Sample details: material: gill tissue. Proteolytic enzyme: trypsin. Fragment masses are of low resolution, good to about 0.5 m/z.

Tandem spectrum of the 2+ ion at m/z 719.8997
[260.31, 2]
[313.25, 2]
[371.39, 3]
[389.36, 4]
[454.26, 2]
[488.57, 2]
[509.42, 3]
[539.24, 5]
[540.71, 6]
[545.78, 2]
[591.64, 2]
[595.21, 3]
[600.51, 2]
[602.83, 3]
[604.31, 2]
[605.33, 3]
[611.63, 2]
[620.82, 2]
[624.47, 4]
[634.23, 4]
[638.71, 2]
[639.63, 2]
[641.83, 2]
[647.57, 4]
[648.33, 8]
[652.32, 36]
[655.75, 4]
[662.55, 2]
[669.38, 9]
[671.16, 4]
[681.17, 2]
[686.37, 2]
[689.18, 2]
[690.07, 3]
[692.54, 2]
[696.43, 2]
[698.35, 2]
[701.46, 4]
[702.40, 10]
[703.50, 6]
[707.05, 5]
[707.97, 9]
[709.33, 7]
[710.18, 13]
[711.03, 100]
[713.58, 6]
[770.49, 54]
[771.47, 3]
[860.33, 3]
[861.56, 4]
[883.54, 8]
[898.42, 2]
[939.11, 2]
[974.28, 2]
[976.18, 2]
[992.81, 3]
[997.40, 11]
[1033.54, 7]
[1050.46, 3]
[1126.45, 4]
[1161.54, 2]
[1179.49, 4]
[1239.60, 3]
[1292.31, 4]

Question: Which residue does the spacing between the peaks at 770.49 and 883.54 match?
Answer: The spacing of 113.05 matches leucine or isoleucine (L/I), whose residue mass is 113.08.

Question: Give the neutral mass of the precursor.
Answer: 1437.785 Da, the result of (m/z minus 1.00728) times 2.

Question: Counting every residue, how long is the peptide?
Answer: 13 residues in total.

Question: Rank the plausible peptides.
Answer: QALENIGPQVEIK (high)

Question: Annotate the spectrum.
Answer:
260.31 → y2+
389.36 → y3+
713.58 → y6+
770.49 → y7+
883.54 → y8+
997.40 → y9+
1239.60 → y11+
313.25 → b3+
669.38 → b6+
1050.46 → b10+
1179.49 → b11+
696.43 → y6-NH3+
539.24 → b5-NH3+
652.32 → b6-NH3+
709.33 → b7-NH3+
1033.54 → b10-NH3+
1161.54 → b11-H2O+
711.03 → prec-H2O++
771.47 → y7+ M+1

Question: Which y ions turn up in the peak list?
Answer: y2, y3, y6, y7, y8, y9 and y11.

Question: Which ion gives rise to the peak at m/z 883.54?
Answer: The peak at m/z 883.54 is assigned to y8+, which represents the last 8 residues (IGPQVEIK), charge 1+.

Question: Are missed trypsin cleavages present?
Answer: Zero.

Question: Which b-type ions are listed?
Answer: b3, b6, b10 and b11.